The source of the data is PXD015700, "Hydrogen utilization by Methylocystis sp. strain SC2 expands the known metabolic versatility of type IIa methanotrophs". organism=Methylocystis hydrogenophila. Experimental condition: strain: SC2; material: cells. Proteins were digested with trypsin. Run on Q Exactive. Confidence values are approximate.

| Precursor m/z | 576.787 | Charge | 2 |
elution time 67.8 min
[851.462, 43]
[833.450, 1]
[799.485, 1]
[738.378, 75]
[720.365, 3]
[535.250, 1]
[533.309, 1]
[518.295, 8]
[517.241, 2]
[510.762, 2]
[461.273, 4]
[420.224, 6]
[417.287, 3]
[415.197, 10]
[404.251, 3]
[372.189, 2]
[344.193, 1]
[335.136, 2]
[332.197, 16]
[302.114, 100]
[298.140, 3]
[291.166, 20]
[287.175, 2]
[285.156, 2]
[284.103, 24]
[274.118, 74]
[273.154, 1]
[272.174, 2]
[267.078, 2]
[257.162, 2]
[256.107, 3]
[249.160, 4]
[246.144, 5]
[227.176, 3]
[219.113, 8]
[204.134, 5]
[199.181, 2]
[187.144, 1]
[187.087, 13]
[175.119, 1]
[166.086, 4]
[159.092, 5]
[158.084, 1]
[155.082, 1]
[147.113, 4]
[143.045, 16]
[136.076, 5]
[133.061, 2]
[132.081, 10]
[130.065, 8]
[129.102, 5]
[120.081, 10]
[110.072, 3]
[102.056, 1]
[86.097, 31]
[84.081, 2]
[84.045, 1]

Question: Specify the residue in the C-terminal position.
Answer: Lysine, written K.

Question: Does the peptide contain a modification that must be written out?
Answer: Modifications to report: none.

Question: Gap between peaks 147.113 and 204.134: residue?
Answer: Observed difference: 57.021. Matching residue: glycine (G). Residue mass: 57.021.

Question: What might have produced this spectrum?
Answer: {"DWLYGGGLSGK": "secure, 99%"}

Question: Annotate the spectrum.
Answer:
84.081 immonium K-NH3
86.097 immonium L/I
129.102 y1-H2O
136.076 immonium Y
147.113 y1
159.092 immonium W
204.134 y2
273.154 y3-H2O
274.118 a2
284.103 b2-H2O
285.156 int. GGGL
291.166 y3
302.114 b2
335.136 int. YGGG
404.251 y4
415.197 b3
461.273 y5
510.762 y10-NH3(2+)
518.295 y6
720.365 y8-H2O
738.378 y8
833.450 y9-H2O
851.462 y9

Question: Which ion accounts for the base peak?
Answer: The ion observed at m/z 302.114 is b2. It represents the first 2 residues (DW), charge 1+.